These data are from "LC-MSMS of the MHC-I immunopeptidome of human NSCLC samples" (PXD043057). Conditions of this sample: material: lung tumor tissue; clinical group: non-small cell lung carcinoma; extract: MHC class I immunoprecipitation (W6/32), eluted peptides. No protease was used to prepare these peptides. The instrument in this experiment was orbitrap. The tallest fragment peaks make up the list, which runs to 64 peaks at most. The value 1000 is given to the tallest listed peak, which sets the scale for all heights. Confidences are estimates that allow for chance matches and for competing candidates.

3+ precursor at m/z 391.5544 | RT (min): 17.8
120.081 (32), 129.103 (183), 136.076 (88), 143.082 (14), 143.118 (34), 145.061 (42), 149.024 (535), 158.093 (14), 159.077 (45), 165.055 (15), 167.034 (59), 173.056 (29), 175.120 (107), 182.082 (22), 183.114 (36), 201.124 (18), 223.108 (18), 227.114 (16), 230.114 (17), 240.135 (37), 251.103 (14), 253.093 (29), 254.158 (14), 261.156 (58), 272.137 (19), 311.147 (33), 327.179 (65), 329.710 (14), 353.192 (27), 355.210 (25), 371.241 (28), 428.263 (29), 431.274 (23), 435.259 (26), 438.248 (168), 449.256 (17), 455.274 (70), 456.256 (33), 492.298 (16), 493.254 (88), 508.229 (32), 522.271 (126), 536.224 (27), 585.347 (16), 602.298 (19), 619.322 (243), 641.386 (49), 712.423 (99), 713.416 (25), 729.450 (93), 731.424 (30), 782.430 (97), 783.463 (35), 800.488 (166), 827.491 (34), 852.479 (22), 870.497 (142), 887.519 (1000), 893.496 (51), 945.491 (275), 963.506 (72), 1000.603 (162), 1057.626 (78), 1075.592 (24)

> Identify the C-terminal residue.
Arginine (R)

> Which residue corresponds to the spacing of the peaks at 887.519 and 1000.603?
Subtraction gives 113.084, which matches the residue mass of leucine or isoleucine (L/I) (113.084).

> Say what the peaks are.
mz,ion
175.12,y1 +R
431.27,y3 +KQ
329.71,y5++ +AR
729.45,y6 +A
800.49,y7 +A
887.52,y8 +S
1000.60,y9 +L
1057.63,y10 +G
173.06,b2 +DG
158.09,y1-NH3
641.39,y5-NH3
712.42,y6-NH3
783.46,y7-NH3
435.26,y8-H2O++
492.30,y9-NH3++
852.48,b9-H2O
145.06,a2
143.08,internal AA
159.08,internal SA
183.11,internal LS-H2O
201.12,internal LS
230.11,internal SAA

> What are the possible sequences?
DGLSAAARKQR
ID confidence: 0.99
Other possibilities: none in contention

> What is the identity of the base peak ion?
The signal at m/z 887.519 corresponds to y8, namely the last 8 residues (SAAARKQR), charge 1+.